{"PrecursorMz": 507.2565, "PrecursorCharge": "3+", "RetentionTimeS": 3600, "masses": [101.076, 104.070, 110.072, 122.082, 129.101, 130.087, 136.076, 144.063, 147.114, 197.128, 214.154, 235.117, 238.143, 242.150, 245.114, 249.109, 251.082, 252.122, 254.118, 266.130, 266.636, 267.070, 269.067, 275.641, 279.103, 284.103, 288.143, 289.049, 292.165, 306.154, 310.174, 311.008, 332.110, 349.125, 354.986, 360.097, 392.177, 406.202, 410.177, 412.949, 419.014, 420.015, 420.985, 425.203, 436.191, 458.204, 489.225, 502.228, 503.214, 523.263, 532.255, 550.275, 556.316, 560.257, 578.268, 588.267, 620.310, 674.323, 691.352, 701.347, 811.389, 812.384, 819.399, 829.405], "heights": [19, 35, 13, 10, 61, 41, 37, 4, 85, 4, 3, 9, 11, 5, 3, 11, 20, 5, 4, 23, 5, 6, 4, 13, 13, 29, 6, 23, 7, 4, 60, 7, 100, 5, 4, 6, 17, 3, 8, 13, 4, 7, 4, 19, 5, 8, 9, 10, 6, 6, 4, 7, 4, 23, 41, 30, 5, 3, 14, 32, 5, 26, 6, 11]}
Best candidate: APHNSAIQLYDYK, very strong, 99%
PTMs: none; Molecular formula: C69H102N18O21; Explained intensity: 58%; Neutral mass: 1518.748 Da; Order not fixed by the main ion series: A1-H3, N4-S5
Fragment assignments:
110.072,imm. H
129.101,y1-H2O
130.087,y1-NH3
136.076,imm. Y
147.114,y1
214.154,internal-IQ-CO
235.117,internal-PH
242.150,internal-IQ
245.114,b5-H2O²⁺
254.118,b5²⁺
288.143,b3-H2O
292.165,y2-H2O
306.154,b3
310.174,y2
392.177,internal-LYD
406.202,y6-H2O²⁺
410.177,internal-HNSA
425.203,y3
436.191,internal-PHNS
489.225,b5-H2O
560.257,b6-H2O
578.268,b6
588.267,y4
620.310,internal-PHNSAI
674.323,b7-NH3
691.352,b7
701.347,y5
811.389,y6-H2O
812.384,y6-NH3
819.399,b8
829.405,y6

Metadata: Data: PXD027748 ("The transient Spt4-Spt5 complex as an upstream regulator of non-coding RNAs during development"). Species: Paramecium tetraurelia. Sample conditions: material: whole-cell extract; time: beginning of sexual cycle (meiosis); medium: WGP medium, then starved; extract: anti-FLAG immunoprecipitate. The proteins had been digested by trypsin. The mass spectrometer was Q Exactive.